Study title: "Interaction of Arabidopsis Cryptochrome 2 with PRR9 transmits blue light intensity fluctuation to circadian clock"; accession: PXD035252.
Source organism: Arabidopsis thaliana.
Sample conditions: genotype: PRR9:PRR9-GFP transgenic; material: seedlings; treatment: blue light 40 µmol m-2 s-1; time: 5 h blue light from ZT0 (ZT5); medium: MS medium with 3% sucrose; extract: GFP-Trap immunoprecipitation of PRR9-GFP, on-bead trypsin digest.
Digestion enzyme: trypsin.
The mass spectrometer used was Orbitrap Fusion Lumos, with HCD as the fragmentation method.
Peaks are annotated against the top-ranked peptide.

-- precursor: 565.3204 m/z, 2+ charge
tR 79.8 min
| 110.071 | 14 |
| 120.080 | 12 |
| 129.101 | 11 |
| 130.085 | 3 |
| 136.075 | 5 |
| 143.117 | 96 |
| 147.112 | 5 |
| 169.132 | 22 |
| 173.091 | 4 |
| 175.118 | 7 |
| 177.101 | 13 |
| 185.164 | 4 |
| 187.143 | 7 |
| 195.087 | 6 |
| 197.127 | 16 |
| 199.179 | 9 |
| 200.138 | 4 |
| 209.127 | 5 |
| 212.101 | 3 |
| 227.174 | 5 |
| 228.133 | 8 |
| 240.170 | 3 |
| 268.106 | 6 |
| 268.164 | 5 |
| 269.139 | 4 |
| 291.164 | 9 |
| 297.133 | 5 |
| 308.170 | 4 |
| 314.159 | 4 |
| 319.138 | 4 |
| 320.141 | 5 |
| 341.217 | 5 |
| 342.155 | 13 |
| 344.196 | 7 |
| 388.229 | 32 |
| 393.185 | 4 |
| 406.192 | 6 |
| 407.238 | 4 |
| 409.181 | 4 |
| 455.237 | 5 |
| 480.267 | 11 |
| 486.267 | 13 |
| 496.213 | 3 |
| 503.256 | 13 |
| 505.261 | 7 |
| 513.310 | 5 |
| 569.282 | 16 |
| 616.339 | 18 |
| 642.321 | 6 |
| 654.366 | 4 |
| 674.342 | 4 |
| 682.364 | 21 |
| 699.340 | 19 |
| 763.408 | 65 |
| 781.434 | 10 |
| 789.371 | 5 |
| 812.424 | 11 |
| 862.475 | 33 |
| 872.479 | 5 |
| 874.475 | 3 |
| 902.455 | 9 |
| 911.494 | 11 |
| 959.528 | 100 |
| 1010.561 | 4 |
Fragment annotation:
175.118	y(1) +R
388.229	y(4) +GGV
503.256	y(5) +D
616.339	y(6) +L
763.408	y(7) +F
862.475	y(8) +V
959.528	y(9) +P
480.267	y(9)++
268.164	b(2) +[+57.0215]-IP
143.117	a(1)
240.170	a(2)
169.132	internal PV-CO
197.127	internal PV
344.196	internal PVF
120.080	F immonium
Leading candidate: [+57.0215]-IPVFLDGGVR
Estimated confidence: 0.85
Other candidates: something else (0.15)
Modified residues: carbamidomethylation on the N-terminus
Molecular formula: C52H84N14O14
Calculated mass: 1128.6291 Da
Precursor mass error: -2.6 ppm
Matched intensity: 56%
Cleavages seen: 7 of 9
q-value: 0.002
Measured neutral mass: 1128.626 Da
Residues whose order the peaks leave open: G7-V9